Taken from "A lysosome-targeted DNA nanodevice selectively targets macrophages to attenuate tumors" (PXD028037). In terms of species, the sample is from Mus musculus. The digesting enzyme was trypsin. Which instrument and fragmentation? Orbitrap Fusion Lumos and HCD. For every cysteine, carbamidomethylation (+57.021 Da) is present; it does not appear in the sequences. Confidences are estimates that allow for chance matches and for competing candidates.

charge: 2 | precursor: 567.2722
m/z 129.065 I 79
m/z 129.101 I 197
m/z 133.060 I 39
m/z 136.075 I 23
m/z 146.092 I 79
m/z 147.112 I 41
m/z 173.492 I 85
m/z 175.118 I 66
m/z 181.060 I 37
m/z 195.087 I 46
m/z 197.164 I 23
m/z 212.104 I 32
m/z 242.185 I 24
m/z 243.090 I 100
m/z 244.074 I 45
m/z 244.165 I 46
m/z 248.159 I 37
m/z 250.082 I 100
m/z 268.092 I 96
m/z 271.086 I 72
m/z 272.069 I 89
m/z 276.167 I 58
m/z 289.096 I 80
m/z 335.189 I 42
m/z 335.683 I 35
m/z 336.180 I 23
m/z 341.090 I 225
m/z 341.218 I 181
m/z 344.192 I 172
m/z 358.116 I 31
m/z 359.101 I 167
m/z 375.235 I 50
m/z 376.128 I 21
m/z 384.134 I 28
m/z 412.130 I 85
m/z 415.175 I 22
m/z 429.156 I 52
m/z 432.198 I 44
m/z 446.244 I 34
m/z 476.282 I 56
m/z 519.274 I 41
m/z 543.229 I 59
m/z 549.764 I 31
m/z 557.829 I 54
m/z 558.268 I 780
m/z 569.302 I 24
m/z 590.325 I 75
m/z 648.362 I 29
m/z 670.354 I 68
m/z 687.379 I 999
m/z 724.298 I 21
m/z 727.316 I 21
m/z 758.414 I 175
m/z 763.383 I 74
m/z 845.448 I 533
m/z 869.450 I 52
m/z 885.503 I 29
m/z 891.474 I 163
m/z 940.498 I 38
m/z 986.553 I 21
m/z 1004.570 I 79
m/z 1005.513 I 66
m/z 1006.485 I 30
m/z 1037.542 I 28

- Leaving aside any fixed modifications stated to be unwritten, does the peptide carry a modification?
  Negative.

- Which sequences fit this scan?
  QCSAPNTVTR
Est. probability: 0.99
Close rivals: none found

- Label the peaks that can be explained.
  687.379 → y6
558.268 → prec-H2O^2+
845.448 → y8
758.414 → y7
344.192 → y6^2+
359.101 → b3-NH3
272.069 → b2-NH3
289.096 → b2
590.325 → y5
271.086 → b2-H2O
670.354 → y6-NH3
175.118 → y1
276.167 → y2
476.282 → y4
429.156 → b4-H2O
375.235 → y3
335.189 → y6-H2O^2+
335.683 → y6-NH3^2+
212.104 → PN internal
358.116 → b3-H2O
376.128 → b3

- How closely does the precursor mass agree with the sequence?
  theoretical_mz=567.2720; error=+0.3 ppm.

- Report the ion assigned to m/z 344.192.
  m/z 344.192 is due to y6^2+, that is, the last 6 residues (PNTVTR), charge 2+.

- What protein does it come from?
  XIAP-associated factor 1 (Xaf1, Q5NBU8), residues 153 to 162.

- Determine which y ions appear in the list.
  y1, y2, y3, y4, y5, y6, y7 and y8.